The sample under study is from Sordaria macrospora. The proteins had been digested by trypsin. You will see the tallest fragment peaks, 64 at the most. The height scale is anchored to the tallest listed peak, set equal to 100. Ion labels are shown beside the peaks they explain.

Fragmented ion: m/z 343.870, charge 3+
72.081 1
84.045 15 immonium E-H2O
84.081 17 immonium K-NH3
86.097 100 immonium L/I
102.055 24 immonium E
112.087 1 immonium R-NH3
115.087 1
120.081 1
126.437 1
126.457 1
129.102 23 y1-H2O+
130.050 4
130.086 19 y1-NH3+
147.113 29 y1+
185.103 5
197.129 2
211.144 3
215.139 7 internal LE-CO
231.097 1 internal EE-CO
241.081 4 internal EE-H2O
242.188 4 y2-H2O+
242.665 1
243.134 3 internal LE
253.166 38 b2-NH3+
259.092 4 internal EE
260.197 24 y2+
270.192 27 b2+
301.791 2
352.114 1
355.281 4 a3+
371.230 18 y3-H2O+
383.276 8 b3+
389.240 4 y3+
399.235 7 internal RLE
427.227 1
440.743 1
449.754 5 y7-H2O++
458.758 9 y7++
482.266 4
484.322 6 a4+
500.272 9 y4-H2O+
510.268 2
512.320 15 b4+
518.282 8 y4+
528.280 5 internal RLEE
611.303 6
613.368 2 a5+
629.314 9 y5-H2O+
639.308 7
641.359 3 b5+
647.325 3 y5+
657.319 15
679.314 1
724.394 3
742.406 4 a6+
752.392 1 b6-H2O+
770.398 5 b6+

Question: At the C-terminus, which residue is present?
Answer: K (lysine).

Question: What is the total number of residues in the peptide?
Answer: Residues: 8.

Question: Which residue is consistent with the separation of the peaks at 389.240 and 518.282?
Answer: The difference is 129.042, which corresponds to glutamate (E), residue mass 129.043.

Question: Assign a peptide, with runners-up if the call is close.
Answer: IRLEEELK (confidence 99%)

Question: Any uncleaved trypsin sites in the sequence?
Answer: The peptide has 1, after R2.